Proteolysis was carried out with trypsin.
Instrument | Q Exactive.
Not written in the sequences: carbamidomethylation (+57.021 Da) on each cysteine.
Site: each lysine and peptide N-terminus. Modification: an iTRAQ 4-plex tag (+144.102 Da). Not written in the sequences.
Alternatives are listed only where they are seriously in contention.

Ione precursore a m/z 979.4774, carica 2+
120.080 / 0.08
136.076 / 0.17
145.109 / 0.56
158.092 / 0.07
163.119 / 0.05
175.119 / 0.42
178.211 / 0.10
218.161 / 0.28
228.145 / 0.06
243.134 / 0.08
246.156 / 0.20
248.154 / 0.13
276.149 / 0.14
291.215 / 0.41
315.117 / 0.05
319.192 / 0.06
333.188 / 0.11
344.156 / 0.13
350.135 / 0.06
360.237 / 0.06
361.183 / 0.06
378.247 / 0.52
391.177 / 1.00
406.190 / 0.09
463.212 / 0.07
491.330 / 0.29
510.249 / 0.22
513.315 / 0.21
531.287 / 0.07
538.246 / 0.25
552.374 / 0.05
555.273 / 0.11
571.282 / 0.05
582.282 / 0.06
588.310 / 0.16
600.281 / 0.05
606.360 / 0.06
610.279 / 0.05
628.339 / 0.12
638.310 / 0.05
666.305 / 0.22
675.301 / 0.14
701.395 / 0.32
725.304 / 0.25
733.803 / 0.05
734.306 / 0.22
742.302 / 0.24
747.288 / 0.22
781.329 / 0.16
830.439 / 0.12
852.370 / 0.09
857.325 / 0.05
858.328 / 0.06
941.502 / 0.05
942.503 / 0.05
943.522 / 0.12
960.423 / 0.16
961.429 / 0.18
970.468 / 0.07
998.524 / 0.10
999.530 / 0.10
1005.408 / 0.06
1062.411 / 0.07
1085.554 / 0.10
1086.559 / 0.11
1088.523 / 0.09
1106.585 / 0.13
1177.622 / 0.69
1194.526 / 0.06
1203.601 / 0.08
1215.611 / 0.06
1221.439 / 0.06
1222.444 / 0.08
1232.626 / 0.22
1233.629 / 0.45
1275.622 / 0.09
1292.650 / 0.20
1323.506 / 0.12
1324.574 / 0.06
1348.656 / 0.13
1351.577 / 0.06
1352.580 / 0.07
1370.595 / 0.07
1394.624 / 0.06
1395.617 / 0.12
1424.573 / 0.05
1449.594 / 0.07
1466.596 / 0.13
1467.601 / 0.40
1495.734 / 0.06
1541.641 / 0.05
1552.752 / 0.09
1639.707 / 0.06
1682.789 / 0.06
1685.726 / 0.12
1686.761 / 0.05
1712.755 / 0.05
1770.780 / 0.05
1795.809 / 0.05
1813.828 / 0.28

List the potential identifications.
MDFQN[Deamidated]AYIELGGLGER
Match probability: 99%

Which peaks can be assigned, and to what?
175.12 is y(1), 361.18 is y(3), 531.29 is y(5), 588.31 is y(6), 701.40 is y(7), 830.44 is y(8), 943.52 is y(9), 1106.59 is y(10), 1177.62 is y(11), 1292.65 is y(12), 1682.79 is y(15), 276.15 is b(1), 391.18 is b(2), 538.25 is b(3), 666.31 is b(4), 781.33 is b(5), 852.37 is b(6), 158.09 is y(1)-NH3, 344.16 is y(3)-NH3, 571.28 is y(6)-NH3, 1275.62 is y(12)-NH3, 638.31 is y(12)-NH3++, 248.15 is a(1), 510.25 is a(3), 970.47 is parent-H2O++, 350.14 is internal N[Deamidated]AY, 120.08 is imm(F), 136.08 is imm(Y), 145.11 is tag ion

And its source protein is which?
Sodium/potassium-transporting ATPase subunit alpha-4 (Atp1a4, Q9WV27), residues 546 to 561.